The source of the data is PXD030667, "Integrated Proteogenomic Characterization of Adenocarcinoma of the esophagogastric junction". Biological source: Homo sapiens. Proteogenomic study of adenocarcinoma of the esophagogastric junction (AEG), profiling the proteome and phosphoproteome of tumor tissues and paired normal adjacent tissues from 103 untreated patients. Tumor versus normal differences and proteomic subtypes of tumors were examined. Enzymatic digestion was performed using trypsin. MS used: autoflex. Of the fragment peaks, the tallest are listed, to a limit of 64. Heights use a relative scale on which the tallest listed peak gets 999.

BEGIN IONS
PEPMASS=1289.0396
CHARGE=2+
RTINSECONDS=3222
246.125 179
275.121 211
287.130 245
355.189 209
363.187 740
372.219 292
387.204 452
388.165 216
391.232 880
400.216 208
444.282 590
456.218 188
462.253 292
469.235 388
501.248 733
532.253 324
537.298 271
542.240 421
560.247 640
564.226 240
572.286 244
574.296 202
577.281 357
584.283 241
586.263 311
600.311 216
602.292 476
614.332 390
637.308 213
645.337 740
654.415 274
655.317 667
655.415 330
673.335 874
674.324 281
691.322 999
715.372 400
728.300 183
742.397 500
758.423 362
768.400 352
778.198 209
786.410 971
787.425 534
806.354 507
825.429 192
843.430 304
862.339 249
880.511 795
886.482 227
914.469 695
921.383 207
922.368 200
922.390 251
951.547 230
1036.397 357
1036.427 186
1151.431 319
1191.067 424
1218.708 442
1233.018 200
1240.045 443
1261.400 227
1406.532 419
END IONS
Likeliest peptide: KGS[+79.9663]S[+79.9663]EES[+79.9663]LGEDPGLAPEPLPTVK (0.60); anything else (0.40)
Precursor neutral mass: 2576.065 Da
Explained peaks:
* 880.51 = y_8
* 444.28 = y_4
* 1240.05 = prec-98(2+)
* 1218.71 = y_12
* 654.42 = y_6
* 951.55 = y_9
* 1261.40 = b_11-98
* 778.20 = b_6